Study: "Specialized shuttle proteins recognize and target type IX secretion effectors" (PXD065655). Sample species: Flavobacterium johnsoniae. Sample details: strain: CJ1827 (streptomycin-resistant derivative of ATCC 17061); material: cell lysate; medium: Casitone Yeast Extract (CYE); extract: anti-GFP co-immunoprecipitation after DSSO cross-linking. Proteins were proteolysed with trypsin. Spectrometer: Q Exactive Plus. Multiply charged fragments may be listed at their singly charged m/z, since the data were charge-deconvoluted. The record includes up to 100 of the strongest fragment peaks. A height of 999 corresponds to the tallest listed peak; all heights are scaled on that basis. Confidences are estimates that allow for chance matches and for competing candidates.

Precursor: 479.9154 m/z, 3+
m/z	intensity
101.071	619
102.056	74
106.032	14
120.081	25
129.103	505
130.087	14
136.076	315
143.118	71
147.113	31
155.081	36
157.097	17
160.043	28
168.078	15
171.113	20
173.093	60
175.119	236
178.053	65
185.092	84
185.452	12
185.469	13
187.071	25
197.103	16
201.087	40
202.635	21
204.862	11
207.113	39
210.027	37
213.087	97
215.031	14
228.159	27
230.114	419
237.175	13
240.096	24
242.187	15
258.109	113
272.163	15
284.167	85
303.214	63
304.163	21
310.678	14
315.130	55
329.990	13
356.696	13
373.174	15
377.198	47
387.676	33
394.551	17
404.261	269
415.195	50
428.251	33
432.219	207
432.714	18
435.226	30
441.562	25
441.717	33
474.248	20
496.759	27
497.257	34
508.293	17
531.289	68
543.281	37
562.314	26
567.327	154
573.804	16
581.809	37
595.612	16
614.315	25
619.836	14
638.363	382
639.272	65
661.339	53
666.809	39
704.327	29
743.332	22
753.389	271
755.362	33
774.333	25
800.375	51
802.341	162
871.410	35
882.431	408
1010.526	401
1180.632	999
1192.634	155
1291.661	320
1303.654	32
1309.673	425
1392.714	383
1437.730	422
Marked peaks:
m/z 102.056: immonium E
m/z 136.076: immonium Y
m/z 143.118: int. GL-CO
m/z 171.113: int. GL
m/z 175.119: y1
m/z 187.071: int. DA
m/z 202.635: y3²⁺
m/z 230.114: a2
m/z 240.096: b2-H2O
m/z 242.187: int. LK
m/z 258.109: b2
m/z 284.167: y4²⁺
m/z 303.214: y2
m/z 310.678: y5-H2O²⁺
m/z 315.130: b3
m/z 373.174: int. KED
m/z 377.198: y6²⁺
m/z 404.261: y3
m/z 428.251: int. GLKE
m/z 432.714: y7-H2O²⁺
m/z 441.717: y7²⁺
m/z 496.759: y8-H2O²⁺
m/z 497.257: y8-NH3²⁺
m/z 562.314: y9²⁺
m/z 567.327: y4
m/z 581.809: y10-H2O²⁺
m/z 638.363: y5
m/z 753.389: y6
m/z 800.375: b7
m/z 871.410: b8
m/z 882.431: y7
m/z 1010.526: y8
m/z 1180.632: y10
m/z 1437.730: parent
Likeliest peptide: AE(+57.02)GLKEDAYTKR [60%]; else (+57.02)-AEGLKEDAYTKR [25%]
The peaks do not settle the modification site.
Neutral mass: 1436.724 Da